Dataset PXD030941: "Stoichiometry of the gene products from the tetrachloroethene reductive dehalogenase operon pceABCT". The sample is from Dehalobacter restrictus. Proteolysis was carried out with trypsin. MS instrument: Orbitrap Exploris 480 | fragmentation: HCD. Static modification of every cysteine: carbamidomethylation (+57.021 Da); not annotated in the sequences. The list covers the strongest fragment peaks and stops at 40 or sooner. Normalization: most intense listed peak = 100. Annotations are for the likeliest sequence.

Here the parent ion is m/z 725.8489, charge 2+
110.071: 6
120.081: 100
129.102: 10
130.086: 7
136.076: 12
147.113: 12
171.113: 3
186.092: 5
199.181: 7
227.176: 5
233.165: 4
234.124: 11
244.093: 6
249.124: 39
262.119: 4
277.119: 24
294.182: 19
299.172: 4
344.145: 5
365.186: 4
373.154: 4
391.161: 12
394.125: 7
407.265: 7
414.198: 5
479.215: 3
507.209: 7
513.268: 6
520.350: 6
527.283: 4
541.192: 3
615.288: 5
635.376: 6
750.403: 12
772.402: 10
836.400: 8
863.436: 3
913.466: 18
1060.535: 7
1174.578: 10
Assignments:
* 147.113 = y1 +K
* 294.182 = y2 +F
* 407.265 = y3 +I
* 520.350 = y4 +L
* 635.376 = y5 +D
* 750.403 = y6 +D
* 913.466 = y7 +Y
* 1060.535 = y8 +F
* 1174.578 = y9 +N
* 277.119 = b2 +FE
* 391.161 = b3 +N
* 129.102 = y1-H2O
* 130.086 = y1-NH3
* 373.154 = b3-H2O
* 249.124 = a2
* 199.181 = internal-LI-CO
* 227.176 = internal-LI
* 234.124 = internal-NF-CO
* 244.093 = internal-EN
* 262.119 = internal-NF
* 344.145 = internal-DDL
* 394.125 = internal-YDD
* 507.209 = internal-YDDL
* 541.192 = internal-FYDD
* 120.081 = immonium F
* 136.076 = immonium Y
Shortlist:
  FENFYDDLIFK, 99%
Chemical formula: C71H95N13O20; Theoretical neutral mass: 1449.6816 Da; Mass error: +1.1 ppm; Matched intensity: 84%; From protein: Uncharacterized protein (GQ588_12365, A0A857DKA8); Location: 39-49